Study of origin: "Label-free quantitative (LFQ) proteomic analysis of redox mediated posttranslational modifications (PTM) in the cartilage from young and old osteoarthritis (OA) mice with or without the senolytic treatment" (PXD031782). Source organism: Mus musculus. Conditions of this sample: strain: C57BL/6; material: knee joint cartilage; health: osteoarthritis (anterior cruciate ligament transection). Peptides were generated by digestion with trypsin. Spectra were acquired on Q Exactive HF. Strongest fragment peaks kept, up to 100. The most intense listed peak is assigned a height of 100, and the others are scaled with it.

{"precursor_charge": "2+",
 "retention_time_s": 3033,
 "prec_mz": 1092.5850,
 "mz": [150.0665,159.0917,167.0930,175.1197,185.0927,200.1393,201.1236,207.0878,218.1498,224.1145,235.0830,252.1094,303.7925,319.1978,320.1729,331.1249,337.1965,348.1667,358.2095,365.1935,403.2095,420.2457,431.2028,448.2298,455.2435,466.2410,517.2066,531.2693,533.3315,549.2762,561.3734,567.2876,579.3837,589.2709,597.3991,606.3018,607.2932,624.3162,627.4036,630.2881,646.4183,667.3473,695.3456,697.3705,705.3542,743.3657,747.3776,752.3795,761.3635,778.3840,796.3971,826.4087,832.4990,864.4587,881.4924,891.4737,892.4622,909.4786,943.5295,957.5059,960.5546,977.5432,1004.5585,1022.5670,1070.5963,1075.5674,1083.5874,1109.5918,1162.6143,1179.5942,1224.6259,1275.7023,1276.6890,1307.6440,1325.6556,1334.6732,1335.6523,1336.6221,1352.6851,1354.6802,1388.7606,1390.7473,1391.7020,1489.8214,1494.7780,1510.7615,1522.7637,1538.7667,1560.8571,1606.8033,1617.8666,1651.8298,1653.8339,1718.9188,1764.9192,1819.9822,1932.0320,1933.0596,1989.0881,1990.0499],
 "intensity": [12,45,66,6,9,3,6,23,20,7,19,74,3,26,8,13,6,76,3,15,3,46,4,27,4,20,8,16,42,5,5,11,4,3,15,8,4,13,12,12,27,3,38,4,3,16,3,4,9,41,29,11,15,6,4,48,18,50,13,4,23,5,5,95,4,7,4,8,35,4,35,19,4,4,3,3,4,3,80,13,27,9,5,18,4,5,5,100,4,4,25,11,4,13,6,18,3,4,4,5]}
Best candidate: [+57.0215]-HGLTTGATLISDQWLLTTAK (70%); else H[+57.0215]GLTTGATLISDQWLLTTAK (15%)
The fragments leave the site open.
Protein: Haptoglobin (Hp, Q61646) | Residues: 124-143
Fragment annotation for the leading candidate:
218.1498: y2
319.1978: y3
420.2457: y4
533.3315: y5
646.4183: y6
832.4990: y7
960.5546: y8
1075.5674: y9
1162.6143: y10
1275.7023: y11
1388.7606: y12
1489.8214: y13
1560.8571: y14
1617.8666: y15
1718.9188: y16
1819.9822: y17
1933.0596: y18
1990.0499: y19
252.1094: b2
365.1935: b3
466.2410: b4
567.2876: b5
624.3162: b6
695.3456: b7
796.3971: b8
909.4786: b9
1022.5670: b10
1109.5918: b11
1224.6259: b12
1352.6851: b13
1538.7667: b14
1651.8298: b15
1764.9192: b16
200.1393: y2-H2O
201.1236: y2-NH3
943.5295: y8-NH3
448.2298: b4-H2O
549.2762: b5-H2O
606.3018: b6-H2O
778.3840: b8-H2O
891.4737: b9-H2O
1004.5585: b10-H2O
1334.6732: b13-H2O
1335.6523: b13-NH3
761.3635: b14-NH3(2+)
167.0930: a1
224.1145: a2
337.1965: a3
1510.7615: a14
1083.5874: prec-H2O(2+)
331.1249: internal SDQ
517.2066: internal SDQW
159.0917: Imm-W